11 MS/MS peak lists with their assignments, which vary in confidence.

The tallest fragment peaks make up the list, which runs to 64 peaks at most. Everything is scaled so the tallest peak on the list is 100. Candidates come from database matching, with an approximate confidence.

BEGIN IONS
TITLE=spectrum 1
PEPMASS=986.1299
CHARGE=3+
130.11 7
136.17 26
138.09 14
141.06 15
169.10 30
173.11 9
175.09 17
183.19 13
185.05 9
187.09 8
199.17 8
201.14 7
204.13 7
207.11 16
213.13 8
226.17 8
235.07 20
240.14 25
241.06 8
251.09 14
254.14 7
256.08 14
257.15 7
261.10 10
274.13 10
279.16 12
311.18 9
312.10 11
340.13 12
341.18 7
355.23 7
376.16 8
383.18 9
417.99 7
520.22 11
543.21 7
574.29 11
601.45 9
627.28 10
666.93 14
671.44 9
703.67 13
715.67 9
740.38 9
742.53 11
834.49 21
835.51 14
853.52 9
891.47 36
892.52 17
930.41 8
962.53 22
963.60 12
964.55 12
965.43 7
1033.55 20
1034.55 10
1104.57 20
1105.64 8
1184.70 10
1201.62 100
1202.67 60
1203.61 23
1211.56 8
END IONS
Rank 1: YAASDS[Phospho]EPERDELLVPAAAGPYATVQR
Assignment confidence: 0.65
Close rivals: YAAS[Phospho]DSEPERDELLVPAAAGPYATVQR (0.30)
Interpreted peaks for the first candidate: 175.09 is y1 | 574.29 is y5 | 834.49 is y7 | 417.99 is y7++ | 891.47 is y8 | 962.53 is y9 | 1033.55 is y10 | 1104.57 is y11 | 1201.62 is y12 | 601.45 is y12++ | 235.07 is b2 | 715.67 is b12++ | 376.16 is b4-NH3 | 666.93 is b12-H3PO4++ | 207.11 is a2 | 136.17 is immonium Y | 835.51 is y7 isotope | 892.52 is y8 isotope | 963.60 is y9 isotope | 1034.55 is y10 isotope | 1105.64 is y11 isotope | 1202.67 is y12 isotope

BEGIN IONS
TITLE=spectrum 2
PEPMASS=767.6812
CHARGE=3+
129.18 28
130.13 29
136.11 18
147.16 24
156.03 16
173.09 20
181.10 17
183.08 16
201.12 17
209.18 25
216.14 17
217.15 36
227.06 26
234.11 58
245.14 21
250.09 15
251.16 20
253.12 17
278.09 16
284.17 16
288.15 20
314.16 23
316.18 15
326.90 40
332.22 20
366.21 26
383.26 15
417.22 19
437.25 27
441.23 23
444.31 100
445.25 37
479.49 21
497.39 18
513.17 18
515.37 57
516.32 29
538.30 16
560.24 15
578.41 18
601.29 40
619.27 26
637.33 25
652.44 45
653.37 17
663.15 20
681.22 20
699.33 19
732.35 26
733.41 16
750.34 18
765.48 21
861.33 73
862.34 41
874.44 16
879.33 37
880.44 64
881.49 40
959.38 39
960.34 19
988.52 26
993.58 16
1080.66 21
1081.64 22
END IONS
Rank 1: ES[Phospho]PAHDMEPFSIDLHAPLSK
Assignment confidence: 0.90
Close rivals: ESPAHDMEPFS[Phospho]IDLHAPLSK (0.10)
Calculated monoisotopic mass: 2300.0184 Da
Order not fixed by the main ion series: E1-F10, P17-L18
Interpreted peaks for the first candidate: 147.16 is y1 | 234.11 is y2 | 444.31 is y4 | 515.37 is y5 | 652.44 is y6 | 326.90 is y6++ | 765.48 is y7 | 383.26 is y7++ | 880.44 is y8 | 993.58 is y9 | 1080.66 is y10 | 130.13 is y1-NH3 | 216.14 is y2-H2O | 217.15 is y2-NH3 | 619.27 is b6-H3PO4 | 699.33 is b6-H2O | 750.34 is b7-H3PO4 | 879.33 is b8-H3PO4 | 959.38 is b8-H2O | 366.21 is a3 | 497.39 is y9++ or y5-H2O | 445.25 is y4 isotope | 653.37 is y6 isotope | 881.49 is y8 isotope | 960.34 is b8-H2O isotope

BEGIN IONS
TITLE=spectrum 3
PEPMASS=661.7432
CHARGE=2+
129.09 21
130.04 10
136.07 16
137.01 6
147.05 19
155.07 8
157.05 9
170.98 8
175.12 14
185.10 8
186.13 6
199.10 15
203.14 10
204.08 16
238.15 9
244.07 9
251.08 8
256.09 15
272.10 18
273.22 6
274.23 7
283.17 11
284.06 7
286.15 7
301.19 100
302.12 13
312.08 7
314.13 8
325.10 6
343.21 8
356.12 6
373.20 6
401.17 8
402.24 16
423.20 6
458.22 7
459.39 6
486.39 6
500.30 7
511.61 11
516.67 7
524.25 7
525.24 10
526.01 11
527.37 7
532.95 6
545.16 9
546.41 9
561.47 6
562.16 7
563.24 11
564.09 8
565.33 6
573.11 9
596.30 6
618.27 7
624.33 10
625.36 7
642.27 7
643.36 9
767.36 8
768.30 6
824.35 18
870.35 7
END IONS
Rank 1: SDS[Phospho]EGSDYTPGK
Assignment confidence: 0.90
Close rivals: S[Phospho]DSEGSDYTPGK (0.05)
Calculated monoisotopic mass: 1321.4711 Da
Order not fixed by the main ion series: S3-E4, D7-Y8
Interpreted peaks for the first candidate: 147.05 is y1 | 204.08 is y2 | 301.19 is y3 | 402.24 is y4 | 767.36 is y7 | 824.35 is y8 | 618.27 is y11++ | 203.14 is b2 | 643.36 is b6 | 129.09 is y1-H2O | 283.17 is y3-H2O | 185.10 is b2-H2O | 272.10 is b3-H3PO4 | 401.17 is b4-H3PO4 | 458.22 is b5-H3PO4 | 545.16 is b6-H3PO4 | 175.12 is a2 | 136.07 is immonium Y

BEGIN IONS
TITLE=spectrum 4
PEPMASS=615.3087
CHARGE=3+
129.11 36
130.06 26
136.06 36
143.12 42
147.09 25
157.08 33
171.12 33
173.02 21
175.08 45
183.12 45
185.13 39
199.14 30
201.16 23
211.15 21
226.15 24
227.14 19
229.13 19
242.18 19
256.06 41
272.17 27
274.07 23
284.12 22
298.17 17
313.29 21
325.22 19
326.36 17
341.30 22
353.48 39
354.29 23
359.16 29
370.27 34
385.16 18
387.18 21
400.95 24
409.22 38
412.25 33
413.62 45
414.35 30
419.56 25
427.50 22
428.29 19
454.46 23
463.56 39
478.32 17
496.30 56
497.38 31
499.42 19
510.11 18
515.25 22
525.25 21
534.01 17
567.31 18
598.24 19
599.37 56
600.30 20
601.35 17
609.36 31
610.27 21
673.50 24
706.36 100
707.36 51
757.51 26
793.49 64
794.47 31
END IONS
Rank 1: SPQVLYS[Phospho]PVSPLSPHR
Assignment confidence: 0.85
Close rivals: SPQVLYSPVS[Phospho]PLSPHR (0.05)
Calculated monoisotopic mass: 1842.9029 Da
Order not fixed by the main ion series: S1-P2, Y6-V9, P14-H15
Interpreted peaks for the first candidate: 175.08 is y1 | 409.22 is y3 | 496.30 is y4 | 609.36 is y5 | 706.36 is y6 | 793.49 is y7 | 185.13 is b2 | 313.29 is b3 | 412.25 is b4 | 525.25 is b5 | 157.08 is a2 or y1-H2O | 478.32 is y4-H2O or y12+++ | 757.51 is b7-H3PO4 or y13-H2O++ | 136.06 is immonium Y | 707.36 is y6 isotope | 794.47 is y7 isotope

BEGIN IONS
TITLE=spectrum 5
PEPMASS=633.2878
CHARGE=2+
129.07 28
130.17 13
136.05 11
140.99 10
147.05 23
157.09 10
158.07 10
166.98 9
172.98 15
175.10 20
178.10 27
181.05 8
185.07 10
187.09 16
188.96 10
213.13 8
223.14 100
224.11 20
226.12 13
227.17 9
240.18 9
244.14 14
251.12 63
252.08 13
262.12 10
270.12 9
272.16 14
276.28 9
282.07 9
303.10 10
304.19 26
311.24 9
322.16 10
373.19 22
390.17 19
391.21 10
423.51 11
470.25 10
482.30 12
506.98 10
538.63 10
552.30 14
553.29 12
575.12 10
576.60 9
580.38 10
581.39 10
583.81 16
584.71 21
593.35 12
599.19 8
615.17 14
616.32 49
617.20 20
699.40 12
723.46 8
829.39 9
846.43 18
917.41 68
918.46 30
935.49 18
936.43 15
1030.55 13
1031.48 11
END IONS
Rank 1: HIAFT[Phospho]PESQR
Assignment confidence: 0.99
Calculated monoisotopic mass: 1264.5602 Da
Order not fixed by the main ion series: H1-I2, F4-T5, P6-E7
Interpreted peaks: 175.10 is y1 | 303.10 is y2 | 390.17 is y3 | 616.32 is y5 | 251.12 is b2 | 322.16 is b3 | 157.09 is y1-H2O | 158.07 is y1-NH3 | 373.19 is y3-NH3 | 699.40 is y6-H3PO4 | 846.43 is y7-H3PO4 | 917.41 is y8-H3PO4 | 1030.55 is y9-H3PO4 | 304.19 is b3-H2O | 552.30 is b5-H3PO4 | 223.14 is a2 | 617.20 is y5 isotope | 918.46 is y8-H3PO4 isotope | 1031.48 is y9-H3PO4 isotope

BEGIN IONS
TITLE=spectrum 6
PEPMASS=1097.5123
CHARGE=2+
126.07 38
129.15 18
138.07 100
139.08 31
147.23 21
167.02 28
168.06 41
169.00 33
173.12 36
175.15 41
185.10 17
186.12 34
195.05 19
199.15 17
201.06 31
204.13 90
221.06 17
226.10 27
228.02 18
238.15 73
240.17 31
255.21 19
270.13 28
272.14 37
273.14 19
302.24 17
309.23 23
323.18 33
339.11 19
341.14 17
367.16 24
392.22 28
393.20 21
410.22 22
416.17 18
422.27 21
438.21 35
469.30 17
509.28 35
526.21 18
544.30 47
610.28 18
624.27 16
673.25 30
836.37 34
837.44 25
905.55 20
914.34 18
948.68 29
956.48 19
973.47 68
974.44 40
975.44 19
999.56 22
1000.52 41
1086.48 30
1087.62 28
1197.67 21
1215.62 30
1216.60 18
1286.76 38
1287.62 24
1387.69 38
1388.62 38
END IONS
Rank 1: SLS[Phospho]PAATVTAELHYEQGSPR
Assignment confidence: 0.65
Close rivals: SLSPAAT[Phospho]VTAELHYEQGSPR (0.30)
Interpreted peaks for the first candidate: 175.15 is y1 | 272.14 is y2 | 416.17 is y4 | 544.30 is y5 | 673.25 is y6 | 836.37 is y7 | 973.47 is y8 | 1086.48 is y9 | 1215.62 is y10 | 1286.76 is y11 | 1387.69 is y12 | 201.06 is b2 | 255.21 is y2-NH3 | 341.14 is y3-H2O | 526.21 is y5-H2O | 956.48 is y8-NH3 | 1197.67 is y10-H2O | 948.68 is y18-H3PO4++ | 270.13 is b3-H3PO4 | 367.16 is b4-H3PO4 | 438.21 is b5-H3PO4 | 509.28 is b6-H3PO4 | 610.28 is b7-H3PO4 | 173.12 is a2 | 974.44 is y8 isotope | 1216.60 is y10 isotope | 1287.62 is y11 isotope | 1388.62 is y12 isotope

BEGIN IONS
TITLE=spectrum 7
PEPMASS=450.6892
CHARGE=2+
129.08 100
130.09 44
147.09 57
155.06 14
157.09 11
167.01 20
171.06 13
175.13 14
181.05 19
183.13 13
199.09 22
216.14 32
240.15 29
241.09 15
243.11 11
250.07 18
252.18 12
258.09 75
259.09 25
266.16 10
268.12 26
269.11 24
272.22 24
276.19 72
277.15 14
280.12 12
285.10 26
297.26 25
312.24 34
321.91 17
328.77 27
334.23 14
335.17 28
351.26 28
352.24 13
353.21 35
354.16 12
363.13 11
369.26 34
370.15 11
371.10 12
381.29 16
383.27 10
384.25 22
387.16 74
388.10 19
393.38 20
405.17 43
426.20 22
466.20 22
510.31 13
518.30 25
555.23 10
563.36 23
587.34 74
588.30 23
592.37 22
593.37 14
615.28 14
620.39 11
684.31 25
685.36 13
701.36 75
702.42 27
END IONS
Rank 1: TNS[Phospho]LEEK
Assignment confidence: 0.90
Calculated monoisotopic mass: 899.3637 Da
Order not fixed by the main ion series: T1-N2
Interpreted peaks: 147.09 is y1 | 276.19 is y2 | 405.17 is y3 | 518.30 is y4 | 216.14 is b2 | 129.08 is y1-H2O | 587.34 is y5-H3PO4 | 701.36 is y6-H3PO4 | 199.09 is b2-NH3 | 285.10 is b3-H3PO4 | 588.30 is y5-H3PO4 isotope | 702.42 is y6-H3PO4 isotope

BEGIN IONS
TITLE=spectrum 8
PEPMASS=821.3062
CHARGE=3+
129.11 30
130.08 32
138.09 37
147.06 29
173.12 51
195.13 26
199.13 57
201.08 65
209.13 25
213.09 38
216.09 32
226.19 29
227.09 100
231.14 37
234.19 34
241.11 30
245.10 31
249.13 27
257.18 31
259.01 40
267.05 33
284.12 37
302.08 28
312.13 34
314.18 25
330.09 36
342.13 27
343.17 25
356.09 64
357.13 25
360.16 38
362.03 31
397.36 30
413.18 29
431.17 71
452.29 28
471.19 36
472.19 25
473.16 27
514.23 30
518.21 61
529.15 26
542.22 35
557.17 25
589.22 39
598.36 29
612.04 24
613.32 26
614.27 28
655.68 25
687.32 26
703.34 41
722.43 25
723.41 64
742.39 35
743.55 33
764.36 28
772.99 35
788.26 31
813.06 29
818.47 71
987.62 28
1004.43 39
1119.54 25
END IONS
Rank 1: unidentified

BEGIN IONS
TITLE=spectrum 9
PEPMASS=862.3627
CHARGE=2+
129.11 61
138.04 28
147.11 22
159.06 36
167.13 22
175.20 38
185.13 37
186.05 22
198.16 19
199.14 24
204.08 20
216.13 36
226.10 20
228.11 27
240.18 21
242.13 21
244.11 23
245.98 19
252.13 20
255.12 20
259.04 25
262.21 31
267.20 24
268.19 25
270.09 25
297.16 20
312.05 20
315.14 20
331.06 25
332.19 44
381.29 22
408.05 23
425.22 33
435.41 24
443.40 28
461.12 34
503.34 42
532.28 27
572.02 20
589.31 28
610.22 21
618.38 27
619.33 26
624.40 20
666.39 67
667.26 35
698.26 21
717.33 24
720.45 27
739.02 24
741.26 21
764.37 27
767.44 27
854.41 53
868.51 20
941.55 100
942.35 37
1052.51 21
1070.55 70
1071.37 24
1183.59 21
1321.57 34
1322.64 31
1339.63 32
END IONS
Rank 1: ASQS[Phospho]SLESSTGPSYSR
Assignment confidence: 0.75
Close rivals: ASQSS[Phospho]LESSTGPSYSR (0.20)
Interpreted peaks for the first candidate: 175.20 is y1 | 262.21 is y2 | 425.22 is y3 | 666.39 is y6 | 767.44 is y7 | 854.41 is y8 | 941.55 is y9 | 1070.55 is y10 | 1183.59 is y11 | 159.06 is b2 | 244.11 is y2-H2O | 1052.51 is y10-H2O | 1339.63 is y13-H3PO4 | 270.09 is b3-NH3 | 443.40 is b5-H3PO4 | 667.26 is y6 isotope | 1071.37 is y10 isotope

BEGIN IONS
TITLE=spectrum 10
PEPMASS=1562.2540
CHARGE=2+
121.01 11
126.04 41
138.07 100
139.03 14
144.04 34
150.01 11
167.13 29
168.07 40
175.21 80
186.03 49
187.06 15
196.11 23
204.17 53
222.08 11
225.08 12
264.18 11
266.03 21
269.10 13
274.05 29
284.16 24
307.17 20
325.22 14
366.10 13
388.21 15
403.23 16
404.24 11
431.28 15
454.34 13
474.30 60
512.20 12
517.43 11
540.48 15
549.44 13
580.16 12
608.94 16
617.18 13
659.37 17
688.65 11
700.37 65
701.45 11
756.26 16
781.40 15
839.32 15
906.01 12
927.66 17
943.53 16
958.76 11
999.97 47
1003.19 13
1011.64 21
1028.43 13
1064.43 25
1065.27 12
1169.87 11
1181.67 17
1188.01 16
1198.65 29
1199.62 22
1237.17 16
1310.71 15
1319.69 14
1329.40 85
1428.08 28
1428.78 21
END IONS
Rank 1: no peptide assigned

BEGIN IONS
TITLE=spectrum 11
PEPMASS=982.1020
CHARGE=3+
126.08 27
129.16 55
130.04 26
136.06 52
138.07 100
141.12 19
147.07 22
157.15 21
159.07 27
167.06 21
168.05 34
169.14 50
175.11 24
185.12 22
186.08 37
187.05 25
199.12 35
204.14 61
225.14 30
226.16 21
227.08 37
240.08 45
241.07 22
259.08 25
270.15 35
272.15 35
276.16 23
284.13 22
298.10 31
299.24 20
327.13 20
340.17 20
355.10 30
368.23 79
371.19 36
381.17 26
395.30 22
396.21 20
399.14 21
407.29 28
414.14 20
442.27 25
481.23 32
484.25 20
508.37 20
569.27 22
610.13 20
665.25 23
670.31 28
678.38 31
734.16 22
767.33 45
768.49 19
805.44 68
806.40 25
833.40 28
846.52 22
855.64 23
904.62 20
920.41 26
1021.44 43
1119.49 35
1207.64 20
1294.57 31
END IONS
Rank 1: unassigned

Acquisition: Species of origin: Mus musculus. Spectrometer: Orbitrap Fusion Lumos. MS2 resolution: low (0.5 m/z tolerance).